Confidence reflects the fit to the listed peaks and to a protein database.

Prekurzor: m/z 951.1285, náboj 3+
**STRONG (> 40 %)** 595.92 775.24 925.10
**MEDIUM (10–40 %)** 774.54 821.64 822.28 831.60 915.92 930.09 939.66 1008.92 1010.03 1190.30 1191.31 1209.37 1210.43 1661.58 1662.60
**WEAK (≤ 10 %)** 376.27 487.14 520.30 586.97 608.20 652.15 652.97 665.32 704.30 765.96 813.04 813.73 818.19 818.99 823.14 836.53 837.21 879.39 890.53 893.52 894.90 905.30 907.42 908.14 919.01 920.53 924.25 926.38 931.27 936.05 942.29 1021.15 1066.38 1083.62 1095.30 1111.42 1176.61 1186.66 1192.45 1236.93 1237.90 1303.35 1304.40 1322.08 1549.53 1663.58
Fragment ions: y1+ +K[+229.1629] = 376.27, y3+ +GS = 520.30, y5+ +PS = 704.30, y6+ +N = 818.19, y9+ +PDC[+57.0215] = 1190.30, y9++ = 595.92, y10+ +L = 1303.35, y10++ = 652.15, y14++ = 821.64, y15++ +D = 879.39, b10+ = 1209.37, b14++ = 775.24, b15+ +L = 1661.58, b15++ = 831.60, b18-H2O++ or b18-NH3++ = 1008.92, b10+ M+1 = 1210.43, b15+ M+1 = 1662.60
First choice: [+229.1629]-NGGLGDFFGDPGNALPDC[+57.0215]NPSGSK[+229.1629] (0.90)
Molecular formula: C117[13C]8H189N31[15N]2O41S; Theoretical neutral mass: 2850.3649 Da; Bond coverage: 8 of 23; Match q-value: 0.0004; Protein: General transcription factor IIH subunit 3 (Gtf2h3, Q8VD76); Protein positions: 75-98; Species: Mus musculus; Neutral mass: 2850.364 Da

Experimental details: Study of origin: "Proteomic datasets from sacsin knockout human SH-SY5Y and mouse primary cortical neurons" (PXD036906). Species of origin: Mus musculus. Cleaved with trypsin. The peptide ions were fragmented by CID. Fragments were measured at unit resolution, so match them within 0.5 m/z.